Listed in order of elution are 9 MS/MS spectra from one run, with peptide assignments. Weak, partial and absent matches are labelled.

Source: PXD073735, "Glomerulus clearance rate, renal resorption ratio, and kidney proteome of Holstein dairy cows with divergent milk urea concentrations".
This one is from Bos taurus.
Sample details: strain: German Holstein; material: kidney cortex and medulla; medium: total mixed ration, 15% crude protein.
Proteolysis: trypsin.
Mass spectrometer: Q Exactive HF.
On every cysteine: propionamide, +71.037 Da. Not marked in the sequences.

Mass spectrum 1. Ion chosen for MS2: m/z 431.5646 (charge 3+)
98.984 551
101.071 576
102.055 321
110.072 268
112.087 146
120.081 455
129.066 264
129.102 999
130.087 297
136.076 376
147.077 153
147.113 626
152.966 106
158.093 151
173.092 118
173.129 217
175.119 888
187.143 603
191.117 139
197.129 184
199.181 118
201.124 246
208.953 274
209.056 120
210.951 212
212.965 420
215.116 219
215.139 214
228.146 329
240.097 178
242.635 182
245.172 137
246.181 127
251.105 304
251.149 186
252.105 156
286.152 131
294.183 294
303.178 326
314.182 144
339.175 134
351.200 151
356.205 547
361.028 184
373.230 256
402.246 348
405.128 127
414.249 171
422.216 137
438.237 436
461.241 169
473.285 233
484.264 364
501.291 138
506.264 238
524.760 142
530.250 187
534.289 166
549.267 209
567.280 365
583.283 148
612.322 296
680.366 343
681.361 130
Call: RAQQQLESGFK picked at isotope +1
Conf.: confident, 99%
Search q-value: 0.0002
Peak identities:
immonium Q: 101.071
immonium E: 102.055
immonium R-NH3: 112.087
immonium F: 120.081
y1-H2O: 129.102
y1-NH3: 130.087
y1: 147.113
b2: 228.146
b4 2+: 242.635
y2: 294.183
b3-NH3: 339.175
y3: 351.200
b3: 356.205
y4: 438.237
b4: 484.264
y5-H2O: 549.267
y5: 567.280
b5: 612.322
y6: 680.366

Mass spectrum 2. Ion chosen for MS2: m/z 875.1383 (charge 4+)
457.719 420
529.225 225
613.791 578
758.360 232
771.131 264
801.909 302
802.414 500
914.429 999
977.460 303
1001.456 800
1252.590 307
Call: WLM[+15.9949]DGAAEEPERPQDPTSQDPQSPEDQAQAR picked at isotope +2
Conf.: possible, 40%
Also possible: W[+15.9949]LMDGAAEEPERPQDPTSQDPQSPEDQAQAR picked at isotope +2 - unlikely, 10%
The peaks do not settle the modification site.
Peak identities under the best match:
y8 2+: 457.719
PTSQD internal: 529.225
y11 2+: 613.791
y8: 914.429
y9: 1001.456

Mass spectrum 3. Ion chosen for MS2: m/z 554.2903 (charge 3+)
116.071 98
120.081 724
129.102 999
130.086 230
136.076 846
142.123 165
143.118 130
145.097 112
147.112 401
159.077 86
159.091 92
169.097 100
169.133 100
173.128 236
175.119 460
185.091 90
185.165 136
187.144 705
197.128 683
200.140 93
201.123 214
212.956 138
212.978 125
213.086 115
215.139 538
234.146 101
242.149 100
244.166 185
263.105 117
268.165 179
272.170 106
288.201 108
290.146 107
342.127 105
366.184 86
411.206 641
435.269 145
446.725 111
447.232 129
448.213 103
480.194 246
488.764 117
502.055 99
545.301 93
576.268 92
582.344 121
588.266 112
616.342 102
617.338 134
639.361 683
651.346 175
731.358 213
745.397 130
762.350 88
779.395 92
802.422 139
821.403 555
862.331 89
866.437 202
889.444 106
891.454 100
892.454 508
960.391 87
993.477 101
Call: LTKQEGNSYGFFLR picked at isotope +1
Conf.: confident, 99%
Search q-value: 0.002
Peak identities:
immonium F: 120.081
immonium Y: 136.076
y1: 175.119
a2: 187.144
b2-H2O: 197.128
b2: 215.139
y2: 288.201
y3: 435.269
y4: 582.344
y5: 639.361
y6: 802.422
y7: 889.444

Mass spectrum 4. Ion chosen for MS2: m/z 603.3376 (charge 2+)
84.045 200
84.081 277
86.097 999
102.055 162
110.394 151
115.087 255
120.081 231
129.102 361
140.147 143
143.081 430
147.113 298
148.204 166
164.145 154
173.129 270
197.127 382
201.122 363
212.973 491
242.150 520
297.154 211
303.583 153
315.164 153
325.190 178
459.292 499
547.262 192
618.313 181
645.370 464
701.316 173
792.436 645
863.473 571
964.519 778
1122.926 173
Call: AAVTAFWGK[+27.9949]VK
Conf.: probable, 90%
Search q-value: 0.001
Peak identities:
immonium K-NH3: 84.081
a2: 115.087
immonium F: 120.081
y1-H2O: 129.102
b2: 143.081
y1: 147.113
VT-CO internal: 173.129
VT internal: 201.122
b3: 242.150
b4-H2O: 325.190
y4: 459.292
FWGK[+27.9949] internal: 547.262
y5: 645.370
y6: 792.436
y7: 863.473
y8: 964.519

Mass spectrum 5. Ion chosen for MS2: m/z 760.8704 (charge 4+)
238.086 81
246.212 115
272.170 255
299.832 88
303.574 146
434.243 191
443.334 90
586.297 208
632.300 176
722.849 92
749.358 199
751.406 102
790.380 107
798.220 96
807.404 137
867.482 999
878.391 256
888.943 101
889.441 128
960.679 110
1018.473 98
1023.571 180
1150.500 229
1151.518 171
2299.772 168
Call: RNDSIYEASNLYGISAM[+15.9949]DGVPFTLHPR picked at isotope +1
Conf.: probable, 90%
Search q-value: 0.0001
Peak identities:
y2: 272.170
y7 2+: 434.243
b5: 586.297
b11 2+: 632.300
b6: 749.358
b14-NH3 2+: 790.380
y15 2+: 807.404
y7: 867.482
b7: 878.391
y16 2+: 888.943
y16 2+ iso1: 889.441
b9-H2O: 1018.473
y9: 1023.571
b10: 1150.500

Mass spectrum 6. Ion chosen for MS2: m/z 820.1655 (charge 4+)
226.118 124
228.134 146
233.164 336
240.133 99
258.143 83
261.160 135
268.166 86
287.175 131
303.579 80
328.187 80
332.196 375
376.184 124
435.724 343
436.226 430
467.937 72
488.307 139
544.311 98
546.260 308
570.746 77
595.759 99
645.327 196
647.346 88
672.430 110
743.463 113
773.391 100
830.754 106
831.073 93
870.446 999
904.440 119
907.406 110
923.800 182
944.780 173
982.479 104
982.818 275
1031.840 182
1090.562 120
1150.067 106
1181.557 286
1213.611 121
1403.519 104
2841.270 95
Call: ALFLDVQKPSQDEWGKTQDAM[+15.9949]EAALLVEK picked at isotope +1
Conf.: probable, 85%
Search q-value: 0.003
Peak identities:
y2-H2O: 258.143
LDV internal: 328.187
b3: 332.196
FLD internal: 376.184
y4: 488.307
y6: 672.430
y7: 743.463
y14-NH3 2+: 773.391
y22 3+: 830.754
y25 3+: 944.780
y26 3+: 982.479
y26 3+ iso1: 982.818
y10: 1090.562
y21 2+: 1181.557

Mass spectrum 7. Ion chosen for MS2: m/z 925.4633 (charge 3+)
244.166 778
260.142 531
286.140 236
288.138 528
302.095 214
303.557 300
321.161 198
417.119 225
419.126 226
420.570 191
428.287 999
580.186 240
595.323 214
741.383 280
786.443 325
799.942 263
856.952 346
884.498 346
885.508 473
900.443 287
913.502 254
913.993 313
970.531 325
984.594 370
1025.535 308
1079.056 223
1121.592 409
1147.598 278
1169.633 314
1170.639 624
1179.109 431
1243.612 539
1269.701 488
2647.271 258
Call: ICEDSSELLDSDALNRPLNIM[+15.9949]IPK picked at isotope +1
Conf.: probable, 90%
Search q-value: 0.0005
Peak identities:
y2: 244.166
a2: 260.142
b2: 288.138
CED internal: 419.126
y15 2+: 856.952
y16 2+: 913.502
y20 2+: 1121.592
y21 2+: 1179.109
y22 2+: 1243.612

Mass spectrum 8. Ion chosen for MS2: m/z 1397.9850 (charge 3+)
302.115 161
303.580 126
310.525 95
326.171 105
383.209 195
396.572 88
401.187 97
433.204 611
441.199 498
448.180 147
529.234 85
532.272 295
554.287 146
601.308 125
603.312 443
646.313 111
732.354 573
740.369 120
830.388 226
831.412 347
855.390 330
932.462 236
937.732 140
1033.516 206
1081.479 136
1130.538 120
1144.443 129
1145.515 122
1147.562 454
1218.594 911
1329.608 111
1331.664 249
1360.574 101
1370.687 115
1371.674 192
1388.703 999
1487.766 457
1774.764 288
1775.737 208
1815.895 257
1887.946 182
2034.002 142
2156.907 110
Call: WDLPEVDPETM[+15.9949]Q[+0.9840]TSEPWVFAGGDVVGIANTTVEAVNDGK picked at isotope +1
Conf.: possible, 55%
Also possible: WDLPEVDPETM[+15.9949]QTSEPWVFAGGDVVGIANTTVEAVNDGK picked at isotope +2 - unlikely, 35%
Deamidation and a 13C precursor both add about 1 Da.
Peak identities under the best match:
b2: 302.115
DLP internal: 326.171
PWV internal: 383.209
y4: 433.204
PEVD internal: 441.199
y5: 532.272
y6: 603.312
y7: 732.354
b6: 740.369
y8: 831.412
b7: 855.390
y9: 932.462
y10: 1033.516
b9: 1081.479
y11-NH3: 1130.538
y11: 1147.562
y12: 1218.594
y13: 1331.664
y14-H2O: 1370.687
y14-NH3: 1371.674
y14: 1388.703
y15: 1487.766
b15: 1775.737
y19: 1815.895
y21: 2034.002

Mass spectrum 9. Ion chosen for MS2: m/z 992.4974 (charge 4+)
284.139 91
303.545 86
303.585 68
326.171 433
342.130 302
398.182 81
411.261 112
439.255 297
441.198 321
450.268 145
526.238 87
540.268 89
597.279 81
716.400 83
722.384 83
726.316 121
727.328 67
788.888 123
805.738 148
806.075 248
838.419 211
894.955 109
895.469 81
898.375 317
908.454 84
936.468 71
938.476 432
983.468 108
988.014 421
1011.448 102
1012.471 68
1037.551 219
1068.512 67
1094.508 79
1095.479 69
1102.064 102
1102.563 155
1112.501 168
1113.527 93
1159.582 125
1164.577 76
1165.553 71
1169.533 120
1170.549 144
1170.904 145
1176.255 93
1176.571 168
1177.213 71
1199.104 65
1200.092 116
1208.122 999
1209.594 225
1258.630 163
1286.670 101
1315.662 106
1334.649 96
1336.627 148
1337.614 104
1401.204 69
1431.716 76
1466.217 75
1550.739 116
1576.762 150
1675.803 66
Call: VEPIPWNQAEGDLTPDEVVSLVNQGLQEGERDFGVK picked at isotope +2
Conf.: probable, 85%
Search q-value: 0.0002
Peak identities:
PW internal: 284.139
b3: 326.171
PDE internal: 342.130
PWN internal: 398.182
a4: 411.261
b4: 439.255
PDEV internal: 441.198
y4: 450.268
PWNQ internal: 526.238
PDEVV internal: 540.268
PWNQA internal: 597.279
b6: 722.384
PWNQAE internal: 726.316
y14 2+: 788.888
y22 3+: 805.738
y22 3+ iso1: 806.075
y15 2+: 838.419
y16 2+: 894.955
y17 2+: 938.476
y18 2+: 988.014
y19 2+: 1037.551
y20 2+: 1102.064
y20 2+ iso1: 1102.563
y21 2+: 1159.582
b10: 1164.577
y32 3+: 1176.255
y22-H2O 2+: 1199.104
y22 2+: 1208.122
y23 2+: 1258.630
y12: 1334.649
b12: 1336.627
y26 2+: 1401.204
b13-H2O: 1431.716
b14: 1550.739
y14: 1576.762